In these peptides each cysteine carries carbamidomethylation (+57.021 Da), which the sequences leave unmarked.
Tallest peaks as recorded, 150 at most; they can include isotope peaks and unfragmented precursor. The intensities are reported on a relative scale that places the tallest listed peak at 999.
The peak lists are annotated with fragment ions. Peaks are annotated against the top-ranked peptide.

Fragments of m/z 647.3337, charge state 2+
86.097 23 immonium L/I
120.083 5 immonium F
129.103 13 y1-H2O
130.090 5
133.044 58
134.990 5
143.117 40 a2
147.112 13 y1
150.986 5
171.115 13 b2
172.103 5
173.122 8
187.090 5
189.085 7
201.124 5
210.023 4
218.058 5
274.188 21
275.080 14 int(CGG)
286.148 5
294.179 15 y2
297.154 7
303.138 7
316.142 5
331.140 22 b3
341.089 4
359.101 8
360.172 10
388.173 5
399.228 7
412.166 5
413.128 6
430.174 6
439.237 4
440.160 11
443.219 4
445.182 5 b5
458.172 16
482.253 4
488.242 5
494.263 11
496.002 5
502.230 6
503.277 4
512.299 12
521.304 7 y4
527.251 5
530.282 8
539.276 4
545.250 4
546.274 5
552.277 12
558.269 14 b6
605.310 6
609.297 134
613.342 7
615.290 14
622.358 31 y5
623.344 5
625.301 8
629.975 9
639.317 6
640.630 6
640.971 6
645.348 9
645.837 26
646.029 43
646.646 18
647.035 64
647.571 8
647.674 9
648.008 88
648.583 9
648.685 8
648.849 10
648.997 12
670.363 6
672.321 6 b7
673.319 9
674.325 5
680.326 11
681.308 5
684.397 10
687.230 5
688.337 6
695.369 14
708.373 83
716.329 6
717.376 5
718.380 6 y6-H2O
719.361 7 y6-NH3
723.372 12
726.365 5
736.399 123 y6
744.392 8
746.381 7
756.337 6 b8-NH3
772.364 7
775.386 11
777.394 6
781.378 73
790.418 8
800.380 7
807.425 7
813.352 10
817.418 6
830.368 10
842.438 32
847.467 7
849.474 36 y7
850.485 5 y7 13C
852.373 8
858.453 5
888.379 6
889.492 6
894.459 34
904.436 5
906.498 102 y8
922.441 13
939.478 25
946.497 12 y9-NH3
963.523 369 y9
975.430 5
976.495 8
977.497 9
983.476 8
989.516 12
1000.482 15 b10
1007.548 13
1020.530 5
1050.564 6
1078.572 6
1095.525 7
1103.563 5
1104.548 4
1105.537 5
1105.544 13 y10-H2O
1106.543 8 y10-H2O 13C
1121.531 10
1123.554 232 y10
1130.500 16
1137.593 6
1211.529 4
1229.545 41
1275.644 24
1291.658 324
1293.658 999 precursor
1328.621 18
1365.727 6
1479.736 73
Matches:
- GLCGGLNTNLFK: confident
Error: -1.4 ppm
Bonds covered: 9 of 11
From protein: ATP synthase gamma chain (atpG, Q3K440)
Location: 86-97
Organism: Pseudomonas fluorescens
Observed mass: 1292.653 Da
Order not fixed by the main ion series: G1-L2, N9-L10

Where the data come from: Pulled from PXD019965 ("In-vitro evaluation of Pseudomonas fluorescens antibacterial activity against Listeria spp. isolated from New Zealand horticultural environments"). Biological source: Pseudomonas fluorescens. Sample conditions: material: cells; medium: BHI broth; time: 24 h growth; extract: whole-cell lysate, tryptic digest. Digestion: trypsin. Instrument | TripleTOF 6600.